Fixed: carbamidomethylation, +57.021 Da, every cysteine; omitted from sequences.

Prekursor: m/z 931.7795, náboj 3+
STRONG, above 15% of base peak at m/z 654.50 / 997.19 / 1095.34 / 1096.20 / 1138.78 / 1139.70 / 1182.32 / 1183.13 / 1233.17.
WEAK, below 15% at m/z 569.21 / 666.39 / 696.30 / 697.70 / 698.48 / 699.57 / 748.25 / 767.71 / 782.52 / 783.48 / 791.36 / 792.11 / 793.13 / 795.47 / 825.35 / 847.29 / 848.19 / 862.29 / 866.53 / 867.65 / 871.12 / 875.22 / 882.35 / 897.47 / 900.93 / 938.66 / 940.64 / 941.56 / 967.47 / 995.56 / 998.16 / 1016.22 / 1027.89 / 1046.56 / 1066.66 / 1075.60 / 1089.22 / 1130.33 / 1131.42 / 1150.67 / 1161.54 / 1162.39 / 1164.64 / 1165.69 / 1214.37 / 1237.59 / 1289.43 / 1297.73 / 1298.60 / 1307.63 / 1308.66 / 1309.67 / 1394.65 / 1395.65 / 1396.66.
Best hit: AEETSSPVIGELWSPDQTAEASHVSR(+10) (almost certain, 99%)
Modified residues: a heavy SILAC label on R26
Chemical formula: C112[13C]6H183N29[15N]4O45
Error: +1.4 ppm
Matched intensity: 36%
Bonds covered: 11 of 25
Protein: Ankyrin repeat and LEM domain-containing protein 2 (ANKLE2, Q86XL3)
Protein positions: 483-508
Species: Homo sapiens
Observed mass: 2792.317 Da
Fragment matches: 654.50 = y12++, 666.39 = y6, 697.70 = y13++, 795.47 = y7, 866.53 = y8, 940.64 = y17++, 967.47 = y9, 997.19 = y18++, 1046.56 = y19++, 1095.34 = y20++ or y10, 1138.78 = y21++, 1182.32 = y22++, 1307.63 = y12, 1394.65 = y13

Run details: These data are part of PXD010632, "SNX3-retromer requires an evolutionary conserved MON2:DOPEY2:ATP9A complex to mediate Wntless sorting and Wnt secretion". Species sampled: Homo sapiens. Digested with trypsin. Instrument and fragmentation method: LTQ Orbitrap Velos, CID. Fragments were measured at unit resolution, so match them within 0.5 m/z.